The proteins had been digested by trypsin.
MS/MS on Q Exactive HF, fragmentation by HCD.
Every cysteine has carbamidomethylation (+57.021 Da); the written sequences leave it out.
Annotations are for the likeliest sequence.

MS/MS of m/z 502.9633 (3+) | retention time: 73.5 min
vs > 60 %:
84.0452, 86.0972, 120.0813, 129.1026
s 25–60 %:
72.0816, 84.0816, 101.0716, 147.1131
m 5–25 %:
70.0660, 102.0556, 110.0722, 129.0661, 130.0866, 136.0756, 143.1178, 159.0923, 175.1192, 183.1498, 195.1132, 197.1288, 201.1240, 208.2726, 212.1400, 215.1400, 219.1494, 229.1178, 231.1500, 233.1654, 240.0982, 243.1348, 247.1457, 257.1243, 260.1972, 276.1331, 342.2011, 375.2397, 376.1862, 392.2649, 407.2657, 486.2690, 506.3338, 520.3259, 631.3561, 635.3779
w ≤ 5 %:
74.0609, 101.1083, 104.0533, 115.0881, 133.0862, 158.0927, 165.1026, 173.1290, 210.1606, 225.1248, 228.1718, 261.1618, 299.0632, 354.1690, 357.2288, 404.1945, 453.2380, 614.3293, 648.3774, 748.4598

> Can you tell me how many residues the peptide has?
A total of 12 residues.

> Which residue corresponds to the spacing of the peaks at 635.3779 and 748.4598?
Observed difference: 113.0819. Matching residue: leucine or isoleucine (L/I). Residue mass: 113.0841.

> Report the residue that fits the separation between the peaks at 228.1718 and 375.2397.
Difference 147.0679, in line with phenylalanine (F) (residue mass 147.0684).

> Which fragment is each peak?
y1 +K 147.1131, y1++ 74.0609, y2 +L 260.1972, y3 +F 407.2657, y4 +V 506.3338, y5 +E 635.3779, y6 +L 748.4598, b2 +KV 228.1718, b3 +F 375.2397, b5 +QQ 631.3561, y1-H2O 129.1026, y1-NH3 130.0866, b2-H2O 210.1606, b3-H2O 357.2288, b4-NH3 486.2690, b5-NH3 614.3293, a1 101.1083, int(LEV) 342.2011, int(EVF) 376.1862, int(FQQ) 404.1945, V immonium 72.0816, E-H2O immonium 84.0452, K-NH3 immonium 84.0816, L/I immonium 86.0972, Q immonium 101.0716, E immonium 102.0556, F immonium 120.0813

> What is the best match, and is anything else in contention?
1. KVFQQQLEVFLK (99%)

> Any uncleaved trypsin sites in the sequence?
1, C-terminal to K1.

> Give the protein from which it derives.
Betaine--homocysteine S-methyltransferase 1 (BHMT, A0ABI7YFE4), residues 139 to 150.